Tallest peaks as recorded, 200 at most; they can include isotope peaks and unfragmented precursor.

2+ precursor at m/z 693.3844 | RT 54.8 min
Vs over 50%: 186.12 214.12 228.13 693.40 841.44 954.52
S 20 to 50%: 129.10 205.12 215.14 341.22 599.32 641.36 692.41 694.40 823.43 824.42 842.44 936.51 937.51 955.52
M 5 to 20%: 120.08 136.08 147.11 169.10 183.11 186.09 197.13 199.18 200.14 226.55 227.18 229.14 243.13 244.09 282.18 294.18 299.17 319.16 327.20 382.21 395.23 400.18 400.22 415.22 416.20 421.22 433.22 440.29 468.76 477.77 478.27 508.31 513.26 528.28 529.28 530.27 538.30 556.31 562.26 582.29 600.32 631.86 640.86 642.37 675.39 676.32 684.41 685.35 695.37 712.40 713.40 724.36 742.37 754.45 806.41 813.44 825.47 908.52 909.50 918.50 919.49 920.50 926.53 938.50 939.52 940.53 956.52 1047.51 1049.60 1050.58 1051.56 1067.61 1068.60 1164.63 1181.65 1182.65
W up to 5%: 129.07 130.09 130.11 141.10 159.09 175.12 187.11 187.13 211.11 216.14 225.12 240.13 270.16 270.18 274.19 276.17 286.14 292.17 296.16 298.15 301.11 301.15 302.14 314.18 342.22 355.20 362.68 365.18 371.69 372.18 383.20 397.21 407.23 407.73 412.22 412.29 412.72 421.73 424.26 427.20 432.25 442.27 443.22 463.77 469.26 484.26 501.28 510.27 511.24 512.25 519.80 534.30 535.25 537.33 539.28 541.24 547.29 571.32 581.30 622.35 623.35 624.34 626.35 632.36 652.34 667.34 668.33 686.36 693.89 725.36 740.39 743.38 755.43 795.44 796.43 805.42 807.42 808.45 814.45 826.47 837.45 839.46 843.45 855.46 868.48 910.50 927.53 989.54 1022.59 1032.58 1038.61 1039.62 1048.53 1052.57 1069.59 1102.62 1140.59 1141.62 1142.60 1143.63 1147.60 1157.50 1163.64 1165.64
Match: EIAKNEGVIINVS
How sure: 0.99
Other candidates: none
Mods: none
Error: -1.4 ppm
Backbone bonds with an ion: 10 of 12
Protein match: Ketoreductase domain-containing protein (Ferpe_0886, H9UBV5)
Protein positions: 121-133
Neutral mass: 1384.754 Da
Residues the ladder does not order: E1-I2, A3-K4
Assignments: 205.12 y(2), 319.16 y(3), 432.25 y(4), 1143.63 y(11), 243.13 b(2), 442.27 b(4), 556.31 b(5), 685.35 b(6), 742.37 b(7), 371.69 b(7)++, 841.44 b(8), 421.22 b(8)++, 954.52 b(9), 477.77 b(9)++, 1067.61 b(10), 534.30 b(10)++, 1181.65 b(11), 640.86 b(12)++, 187.11 y(2)-H2O, 301.15 y(3)-H2O, 302.14 y(3)-NH3, 415.22 y(4)-NH3, 813.44 y(8)-NH3, 296.16 b(3)-H2O, 424.26 b(4)-H2O, 538.30 b(5)-H2O, 539.28 b(5)-NH3, 667.34 b(6)-H2O, 724.36 b(7)-H2O, 362.68 b(7)-H2O++, 823.43 b(8)-H2O, 412.22 b(8)-H2O++, 936.51 b(9)-H2O, 468.76 b(9)-H2O++, 1049.60 b(10)-H2O, 1050.58 b(10)-NH3, 1163.64 b(11)-H2O, 1164.63 b(11)-NH3, 631.86 b(12)-H2O++, 215.14 a(2), 926.53 a(9), 1039.62 a(10), 286.14 internal EGV, 301.11 internal NEG, 327.20 internal INV, 341.22 internal IIN, 440.29 internal VIIN, 443.22 internal AKNE, 216.14 a(2) isotope, 342.22 internal IIN isotope, 412.72 b(8)-H2O++ isotope, 421.73 b(8)++ isotope, 469.26 b(9)-H2O++ isotope, 478.27 b(9)++ isotope, 686.36 b(6) isotope, 743.38 b(7) isotope, 842.44 b(8) isotope, 843.45 b(8) 2nd isotope, 927.53 a(9) isotope, 955.52 b(9) isotope, 956.52 b(9) 2nd isotope, 1165.64 b(11)-NH3 isotope, 1182.65 b(11) isotope

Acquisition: The origin of the sample is Fervidobacterium pennivorans DSM 9078. Conditions of this sample: strain: DSM 9078; genome: CP003260. Digest: trypsin. Spectra were acquired on Orbitrap Exploris 480.